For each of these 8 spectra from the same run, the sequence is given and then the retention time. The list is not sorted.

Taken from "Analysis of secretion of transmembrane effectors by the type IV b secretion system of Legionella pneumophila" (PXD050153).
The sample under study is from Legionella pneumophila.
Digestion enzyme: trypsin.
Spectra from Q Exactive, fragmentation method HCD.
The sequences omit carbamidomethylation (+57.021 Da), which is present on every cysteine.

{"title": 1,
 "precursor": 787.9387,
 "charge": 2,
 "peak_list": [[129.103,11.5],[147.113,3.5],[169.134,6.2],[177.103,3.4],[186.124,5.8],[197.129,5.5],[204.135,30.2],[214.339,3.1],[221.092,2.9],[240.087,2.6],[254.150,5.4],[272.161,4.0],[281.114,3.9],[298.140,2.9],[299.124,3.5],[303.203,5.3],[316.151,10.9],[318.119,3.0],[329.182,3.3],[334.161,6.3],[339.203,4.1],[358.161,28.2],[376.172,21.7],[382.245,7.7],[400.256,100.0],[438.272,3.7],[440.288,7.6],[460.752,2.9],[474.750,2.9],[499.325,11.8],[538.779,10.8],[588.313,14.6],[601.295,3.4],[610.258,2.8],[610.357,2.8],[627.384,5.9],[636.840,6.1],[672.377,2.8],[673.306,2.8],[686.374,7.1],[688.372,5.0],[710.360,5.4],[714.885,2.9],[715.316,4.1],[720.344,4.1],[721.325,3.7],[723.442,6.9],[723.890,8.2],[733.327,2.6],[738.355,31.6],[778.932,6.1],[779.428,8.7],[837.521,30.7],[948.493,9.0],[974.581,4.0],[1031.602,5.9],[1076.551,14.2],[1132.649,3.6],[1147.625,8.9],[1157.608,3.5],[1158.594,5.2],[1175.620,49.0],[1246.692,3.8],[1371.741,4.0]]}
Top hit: KAENTGHPIQVPVGK
How sure: very high
What each peak is: 129.103: y1-H2O+, 147.113: y1+, 169.134: internal VP-CO, 186.124: y2-H2O+, 197.129: internal VP, 204.135: y2+, 254.150: internal PVG, 303.203: y3+, 329.182: b3+, 339.203: internal PIQ, 382.245: y4-H2O+, 400.256: y4+, 438.272: internal PIQV, 474.750: b9++, 499.325: y5+, 538.779: b10++, 588.313: b11++, 601.295: b6+, 610.357: y6-NH3+, 627.384: y6+, 636.840: b12++, 686.374: b13++, 688.372: y13++, 710.360: a7+, 714.885: b14++, 720.344: b7-H2O+, 721.325: b7-NH3+, 723.442: y7-NH3+, 723.890: y14++, 738.355: b7+, 778.932: prec-H2O++, 779.428: prec-NH3++, 837.521: y8+, 948.493: b9+, 974.581: y9+, 1031.602: y10+, 1076.551: b10+, 1132.649: y11+, 1147.625: a11+, 1157.608: b11-H2O+, 1158.594: b11-NH3+, 1175.620: b11+, 1246.692: y12+, 1371.741: b13+
Recorded at 13.6 min

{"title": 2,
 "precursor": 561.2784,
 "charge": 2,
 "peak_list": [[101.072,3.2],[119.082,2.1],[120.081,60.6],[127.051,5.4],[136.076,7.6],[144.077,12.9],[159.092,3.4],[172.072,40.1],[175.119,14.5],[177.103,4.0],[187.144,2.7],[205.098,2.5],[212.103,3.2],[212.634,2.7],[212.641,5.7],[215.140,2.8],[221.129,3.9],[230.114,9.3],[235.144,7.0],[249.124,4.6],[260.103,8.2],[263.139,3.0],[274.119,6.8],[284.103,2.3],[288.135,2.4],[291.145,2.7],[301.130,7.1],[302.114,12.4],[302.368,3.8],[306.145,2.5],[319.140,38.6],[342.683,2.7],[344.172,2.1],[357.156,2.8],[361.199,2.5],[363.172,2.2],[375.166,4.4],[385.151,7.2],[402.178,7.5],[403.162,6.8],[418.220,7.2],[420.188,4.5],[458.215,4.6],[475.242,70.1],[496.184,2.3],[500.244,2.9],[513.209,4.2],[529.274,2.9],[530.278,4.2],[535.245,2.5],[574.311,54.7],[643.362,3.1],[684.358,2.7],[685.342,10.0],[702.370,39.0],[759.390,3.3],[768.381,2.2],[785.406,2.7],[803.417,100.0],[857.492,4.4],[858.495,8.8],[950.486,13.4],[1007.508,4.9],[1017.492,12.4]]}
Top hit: NGFTQVGGWR
How sure: very high
What each peak is: 101.072: Q immonium, 120.081: F immonium, 144.077: a2+, 159.092: W immonium, 172.072: b2+, 175.119: y1+, 177.103: internal GF-CO, 205.098: internal GF, 212.103: internal TQ-H2O, 221.129: internal FT-CO, 230.114: internal TQ, 249.124: internal FT, 288.135: internal GFT-H2O, 291.145: a3+, 301.130: b3-H2O+, 302.114: b3-NH3+, 306.145: internal GFT, 319.140: b3+, 344.172: y2-NH3+, 361.199: y2+, 402.178: b4-H2O+, 403.162: b4-NH3+, 418.220: y3+, 420.188: b4+, 458.215: y4-NH3+, 475.242: y4+, 574.311: y5+, 685.342: y6-NH3+, 702.370: y6+, 785.406: y7-H2O+, 803.417: y7+, 950.486: y8+, 1007.508: y9+
Recorded at 25.9 min

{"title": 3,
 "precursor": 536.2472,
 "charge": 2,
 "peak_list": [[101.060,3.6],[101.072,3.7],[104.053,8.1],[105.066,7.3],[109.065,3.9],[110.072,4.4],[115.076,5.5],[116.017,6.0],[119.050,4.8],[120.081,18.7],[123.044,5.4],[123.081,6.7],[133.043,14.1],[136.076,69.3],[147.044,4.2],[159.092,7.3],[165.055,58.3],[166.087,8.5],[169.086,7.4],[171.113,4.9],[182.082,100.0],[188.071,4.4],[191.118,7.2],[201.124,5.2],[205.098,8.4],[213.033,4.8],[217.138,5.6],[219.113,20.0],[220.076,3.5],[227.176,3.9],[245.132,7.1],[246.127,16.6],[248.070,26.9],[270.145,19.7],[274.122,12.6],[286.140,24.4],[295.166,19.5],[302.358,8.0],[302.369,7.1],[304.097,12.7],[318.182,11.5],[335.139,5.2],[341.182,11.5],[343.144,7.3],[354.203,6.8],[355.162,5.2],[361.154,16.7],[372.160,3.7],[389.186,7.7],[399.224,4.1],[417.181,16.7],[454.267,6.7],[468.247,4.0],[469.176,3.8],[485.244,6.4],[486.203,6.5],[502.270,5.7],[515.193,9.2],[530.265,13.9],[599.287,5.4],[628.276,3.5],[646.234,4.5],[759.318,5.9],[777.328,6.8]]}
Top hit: LGDMLSCLY
How sure: very high
What each peak is: 104.053: M immonium, 133.043: C(cam) immonium, 136.076: Y immonium, 171.113: b2+, 182.082: y1+, 286.140: b3+, 295.166: y2+, 304.097: internal GDM, 343.144: internal LSC-H2O, 361.154: internal LSC, 389.186: a4+, 417.181: b4+, 502.270: a5+, 530.265: b5+, 599.287: b6-H2O+, 759.318: b7-H2O+, 777.328: b7+
Recorded at 45.1 min

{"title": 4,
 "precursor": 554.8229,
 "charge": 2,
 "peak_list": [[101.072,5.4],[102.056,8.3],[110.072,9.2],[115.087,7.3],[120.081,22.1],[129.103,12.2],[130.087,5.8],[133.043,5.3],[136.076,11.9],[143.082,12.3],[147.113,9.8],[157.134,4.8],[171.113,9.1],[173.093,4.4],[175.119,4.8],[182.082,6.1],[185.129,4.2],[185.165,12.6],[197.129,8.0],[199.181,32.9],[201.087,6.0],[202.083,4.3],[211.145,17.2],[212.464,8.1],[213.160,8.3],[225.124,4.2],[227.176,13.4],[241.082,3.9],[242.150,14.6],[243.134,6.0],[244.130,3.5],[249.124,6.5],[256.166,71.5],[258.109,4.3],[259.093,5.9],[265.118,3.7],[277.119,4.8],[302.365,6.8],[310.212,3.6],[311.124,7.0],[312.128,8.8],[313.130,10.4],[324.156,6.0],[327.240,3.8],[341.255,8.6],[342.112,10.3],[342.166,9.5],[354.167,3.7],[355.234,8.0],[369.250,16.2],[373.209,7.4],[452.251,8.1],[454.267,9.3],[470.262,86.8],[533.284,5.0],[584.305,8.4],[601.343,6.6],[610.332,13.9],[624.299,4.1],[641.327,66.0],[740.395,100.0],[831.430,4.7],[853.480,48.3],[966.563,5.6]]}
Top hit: AAIIVGNPPEK
How sure: very high
What each peak is: 102.056: E immonium, 115.087: a2+, 129.103: y1-H2O+, 130.087: y1-NH3+, 143.082: b2+, 147.113: y1+, 157.134: internal AI-CO, 185.129: internal AI, 185.165: internal IV-CO, 199.181: internal II-CO, 213.160: internal IV, 227.176: internal II, 256.166: b3+, 324.156: internal PPE, 341.255: a4+, 369.250: b4+, 373.209: y3+, 452.251: y4-H2O+, 470.262: y4+, 584.305: y5+, 624.299: y6-NH3+, 641.327: y6+, 740.395: y7+, 853.480: y8+, 966.563: y9+
Recorded at 18.6 min

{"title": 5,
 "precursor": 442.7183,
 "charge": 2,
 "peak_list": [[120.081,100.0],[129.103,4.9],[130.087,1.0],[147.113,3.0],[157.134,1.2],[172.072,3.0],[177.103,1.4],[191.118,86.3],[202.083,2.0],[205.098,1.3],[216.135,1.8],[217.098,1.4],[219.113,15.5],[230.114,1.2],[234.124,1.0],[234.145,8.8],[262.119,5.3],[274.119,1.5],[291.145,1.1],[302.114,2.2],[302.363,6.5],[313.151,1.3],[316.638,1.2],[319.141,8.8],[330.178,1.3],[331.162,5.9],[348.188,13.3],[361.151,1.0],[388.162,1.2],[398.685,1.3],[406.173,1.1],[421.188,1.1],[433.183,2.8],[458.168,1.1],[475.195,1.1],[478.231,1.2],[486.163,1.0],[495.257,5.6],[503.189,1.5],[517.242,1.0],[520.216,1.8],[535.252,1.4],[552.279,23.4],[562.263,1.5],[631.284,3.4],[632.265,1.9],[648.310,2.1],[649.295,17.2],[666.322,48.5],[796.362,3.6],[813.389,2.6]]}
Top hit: AFNGFNSK
How sure: very high
What each peak is: 120.081: F immonium, 129.103: y1-H2O+, 130.087: y1-NH3+, 147.113: y1+, 172.072: internal NG, 177.103: internal GF-CO, 191.118: a2+, 202.083: internal NS, 205.098: internal GF, 216.135: y2-H2O+, 219.113: b2+, 234.124: internal FN-CO, 234.145: y2+, 262.119: internal FN, 319.141: internal FNG, 330.178: y3-H2O+, 331.162: y3-NH3+, 348.188: y3+, 398.685: y7-NH3++, 406.173: internal GFNS, 433.183: internal NGFN, 478.231: y4-NH3+, 495.257: y4+, 520.216: b5-NH3+, 535.252: y5-NH3+, 552.279: y5+, 648.310: y6-H2O+, 649.295: y6-NH3+, 666.322: y6+, 796.362: y7-NH3+, 813.389: y7+
Recorded at 16.5 min

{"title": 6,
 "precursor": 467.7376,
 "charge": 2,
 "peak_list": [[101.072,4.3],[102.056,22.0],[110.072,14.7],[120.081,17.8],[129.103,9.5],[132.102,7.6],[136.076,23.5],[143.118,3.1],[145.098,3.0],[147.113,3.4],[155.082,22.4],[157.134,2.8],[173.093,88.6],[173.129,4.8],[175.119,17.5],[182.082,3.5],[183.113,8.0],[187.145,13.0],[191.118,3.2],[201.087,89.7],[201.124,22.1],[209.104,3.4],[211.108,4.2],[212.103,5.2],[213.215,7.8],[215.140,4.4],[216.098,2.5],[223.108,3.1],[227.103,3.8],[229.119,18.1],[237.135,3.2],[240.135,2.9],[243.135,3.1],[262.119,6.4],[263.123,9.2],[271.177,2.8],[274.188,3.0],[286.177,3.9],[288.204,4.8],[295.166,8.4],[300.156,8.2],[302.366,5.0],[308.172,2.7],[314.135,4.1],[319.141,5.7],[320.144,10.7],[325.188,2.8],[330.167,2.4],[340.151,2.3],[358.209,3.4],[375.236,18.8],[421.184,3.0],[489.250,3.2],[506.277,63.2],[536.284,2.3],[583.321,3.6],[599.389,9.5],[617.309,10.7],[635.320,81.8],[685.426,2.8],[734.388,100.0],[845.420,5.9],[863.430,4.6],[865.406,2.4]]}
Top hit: AEVEMSIR
How sure: very high
What each peak is: 102.056: E immonium, 173.093: a2+, 173.129: internal SI-CO, 175.119: y1+, 183.113: internal SI-H2O, 201.087: b2+, 201.124: internal SI, 211.108: internal EV-H2O, 229.119: internal EV, 271.177: y2-NH3+, 288.204: y2+, 300.156: b3+, 358.209: y3-NH3+, 375.236: y3+, 489.250: y4-NH3+, 506.277: y4+, 617.309: y5-H2O+, 635.320: y5+, 734.388: y6+, 845.420: y7-H2O+, 863.430: y7+
Recorded at 18.7 min

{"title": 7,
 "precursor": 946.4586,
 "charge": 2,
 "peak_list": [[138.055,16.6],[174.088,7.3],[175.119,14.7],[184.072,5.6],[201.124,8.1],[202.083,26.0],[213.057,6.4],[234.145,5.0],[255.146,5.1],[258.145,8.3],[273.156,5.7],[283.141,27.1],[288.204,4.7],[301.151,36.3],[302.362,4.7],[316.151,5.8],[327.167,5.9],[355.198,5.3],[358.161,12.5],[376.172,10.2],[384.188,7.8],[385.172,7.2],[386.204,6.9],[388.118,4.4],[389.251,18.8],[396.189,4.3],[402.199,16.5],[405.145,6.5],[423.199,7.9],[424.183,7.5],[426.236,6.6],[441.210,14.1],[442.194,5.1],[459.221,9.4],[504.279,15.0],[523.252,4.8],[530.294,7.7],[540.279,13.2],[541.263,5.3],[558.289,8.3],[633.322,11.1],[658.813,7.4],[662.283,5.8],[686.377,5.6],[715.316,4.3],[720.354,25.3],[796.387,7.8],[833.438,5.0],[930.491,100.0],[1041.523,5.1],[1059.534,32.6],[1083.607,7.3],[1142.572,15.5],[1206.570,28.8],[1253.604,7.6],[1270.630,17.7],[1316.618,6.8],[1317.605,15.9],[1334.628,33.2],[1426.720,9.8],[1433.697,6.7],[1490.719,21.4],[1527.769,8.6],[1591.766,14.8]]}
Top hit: NSVTGVQM(+15.99)EPLSEDTLR
How sure: very high
What each peak is: 174.088: a2+, 175.119: y1+, 184.072: b2-H2O+, 201.124: internal VT, 202.083: b2+, 258.145: internal VTG, 273.156: a3+, 283.141: b3-H2O+, 288.204: y2+, 301.151: b3+, 384.188: b4-H2O+, 385.172: b4-NH3+, 386.204: internal TGVQ, 389.251: y3+, 402.199: b4+, 405.145: internal QM(+15.99)E, 441.210: b5-H2O+, 442.194: b5-NH3+, 459.221: b5+, 504.279: y4+, 530.294: a6+, 540.279: b6-H2O+, 541.263: b6-NH3+, 558.289: b6+, 633.322: y5+, 658.813: y11-H2O++, 720.354: y6+, 796.387: y14++, 833.438: y7+, 930.491: y8+, 1041.523: y9-H2O+, 1059.534: y9+, 1142.572: y10-CH4SO+, 1206.570: y10+, 1270.630: y11-CH4SO+, 1316.618: y11-H2O+, 1317.605: y11-NH3+, 1334.628: y11+, 1426.720: y13-CH4SO+, 1433.697: y12+, 1490.719: y13+, 1527.769: y14-CH4SO+, 1591.766: y14+
Recorded at 25.4 min

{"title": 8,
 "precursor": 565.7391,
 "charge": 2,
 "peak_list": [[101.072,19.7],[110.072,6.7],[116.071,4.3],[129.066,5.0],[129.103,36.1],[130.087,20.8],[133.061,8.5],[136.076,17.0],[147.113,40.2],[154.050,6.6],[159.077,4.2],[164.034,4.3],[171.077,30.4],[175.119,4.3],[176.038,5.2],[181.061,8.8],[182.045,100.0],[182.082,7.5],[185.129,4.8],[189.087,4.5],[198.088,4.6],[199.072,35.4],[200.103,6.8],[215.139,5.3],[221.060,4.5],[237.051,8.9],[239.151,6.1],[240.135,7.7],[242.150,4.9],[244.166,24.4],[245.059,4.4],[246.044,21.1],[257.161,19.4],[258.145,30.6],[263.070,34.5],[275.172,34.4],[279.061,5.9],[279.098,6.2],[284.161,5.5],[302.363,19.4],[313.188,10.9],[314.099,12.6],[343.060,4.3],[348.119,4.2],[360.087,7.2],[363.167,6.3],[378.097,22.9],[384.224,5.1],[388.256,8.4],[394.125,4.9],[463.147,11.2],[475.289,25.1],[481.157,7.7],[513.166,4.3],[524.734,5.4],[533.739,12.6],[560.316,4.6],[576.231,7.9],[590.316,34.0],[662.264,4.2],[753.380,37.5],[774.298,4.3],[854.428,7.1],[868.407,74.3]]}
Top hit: DM(+15.99)DYDSIQK
How sure: very high
What each peak is: 101.072: Q immonium, 129.103: y1-H2O+, 130.087: y1-NH3+, 136.076: Y immonium, 147.113: y1+, 199.072: b2-CH4SO+, 242.150: internal IQ, 245.059: b2-H2O+, 257.161: y2-H2O+, 258.145: y2-NH3+, 263.070: b2+, 275.172: y2+, 279.098: internal DY, 314.099: b3-CH4SO+, 360.087: b3-H2O+, 378.097: b3+, 388.256: y3+, 394.125: internal DYD, 475.289: y4+, 481.157: internal DYDS, 533.739: prec-CH4SO++, 590.316: y5+, 753.380: y6+, 868.407: y7+
Recorded at 13.8 min